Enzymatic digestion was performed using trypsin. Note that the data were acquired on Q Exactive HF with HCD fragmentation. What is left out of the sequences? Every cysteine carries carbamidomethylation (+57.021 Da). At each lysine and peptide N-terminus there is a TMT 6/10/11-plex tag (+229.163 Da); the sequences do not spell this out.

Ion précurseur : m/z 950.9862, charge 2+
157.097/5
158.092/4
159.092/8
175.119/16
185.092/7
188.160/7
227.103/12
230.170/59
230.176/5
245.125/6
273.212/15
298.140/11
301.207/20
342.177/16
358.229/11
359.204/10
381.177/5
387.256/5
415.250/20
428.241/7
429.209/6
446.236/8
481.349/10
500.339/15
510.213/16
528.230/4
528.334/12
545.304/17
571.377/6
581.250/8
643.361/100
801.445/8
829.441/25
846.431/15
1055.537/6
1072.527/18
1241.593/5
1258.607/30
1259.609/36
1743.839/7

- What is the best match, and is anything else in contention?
  AGGLDWPEATEVSPSR
P(correct): 99%

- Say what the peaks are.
  643.36: b(5), 230.17: whole tag, 1259.61: y(11) isotope, 1258.61: y(11), 829.44: b(6), 415.25: b(3), 301.21: b(1), 1072.53: y(10), 545.30: y(5), 342.18: y(3)-NH3, 175.12: y(1), 273.21: a(1), 846.43: y(8), 500.34: a(4), 528.33: b(4), 227.10: int(PE), 298.14: int(PEA), 358.23: b(2), 359.20: y(3), 159.09: imm. W, 446.24: y(4), 801.45: a(6), 185.09: int(SP), 245.13: y(2)-NH3, 1055.54: b(8), 429.21: y(4)-NH3, 157.10: int(SP-CO), 387.26: a(3), 158.09: y(1)-NH3, 528.23: int(PEATE)

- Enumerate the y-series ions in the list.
  y1, y3, y4, y5, y8, y10 and y11.

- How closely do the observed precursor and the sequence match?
  Compared with the calculated m/z (950.9837), the error amounts to +2.6 ppm.

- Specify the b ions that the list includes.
  b1, b2, b3, b4, b5, b6 and b8.